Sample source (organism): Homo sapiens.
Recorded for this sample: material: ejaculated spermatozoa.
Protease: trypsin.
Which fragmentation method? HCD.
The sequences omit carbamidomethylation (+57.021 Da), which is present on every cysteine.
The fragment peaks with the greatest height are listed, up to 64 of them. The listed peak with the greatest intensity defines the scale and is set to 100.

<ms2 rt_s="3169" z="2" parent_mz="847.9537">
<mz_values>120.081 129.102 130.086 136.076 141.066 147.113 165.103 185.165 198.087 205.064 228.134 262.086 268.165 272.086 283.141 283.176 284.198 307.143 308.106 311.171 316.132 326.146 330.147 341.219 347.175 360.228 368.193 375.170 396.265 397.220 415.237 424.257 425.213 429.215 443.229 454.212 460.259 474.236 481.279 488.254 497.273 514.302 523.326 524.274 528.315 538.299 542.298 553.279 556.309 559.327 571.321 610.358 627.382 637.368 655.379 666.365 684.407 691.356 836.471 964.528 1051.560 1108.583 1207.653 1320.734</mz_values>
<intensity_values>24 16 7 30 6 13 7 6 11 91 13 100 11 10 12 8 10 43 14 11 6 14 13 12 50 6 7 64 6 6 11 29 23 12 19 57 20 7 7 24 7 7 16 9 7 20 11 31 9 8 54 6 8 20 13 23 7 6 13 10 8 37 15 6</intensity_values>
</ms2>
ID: M(+15.99)GGLLVGSGAGLLVFCK
Confidence in the match: almost certain, 99%
Theoretical neutral mass: 1693.8895 Da; Protein: Cilia- and flagella-associated protein 52 (CFAP52, Q8N1V2); Residues: 261-277; Order taken from the database: M1-G2, G9-A10, G11-L12
Assignments:
mz,ion
120.081,imm(F)
129.102,y1-H2O
130.086,y1-NH3
141.066,b2-CH4SO
147.113,y1
198.087,b3-CH4SO
205.064,b2
228.134,internal GGL
262.086,b3
284.198,internal GLL
307.143,y2
308.106,internal FC
311.171,b4-CH4SO
341.219,internal GGLL
347.175,a4
360.228,internal LVF
375.170,b4
424.257,b5-CH4SO
454.212,y3
460.259,a5
488.254,b5
523.326,b6-CH4SO
553.279,y4
666.365,y5
836.471,y7
964.528,y9
1051.560,y10
1108.583,y11
1207.653,y12
1320.734,y13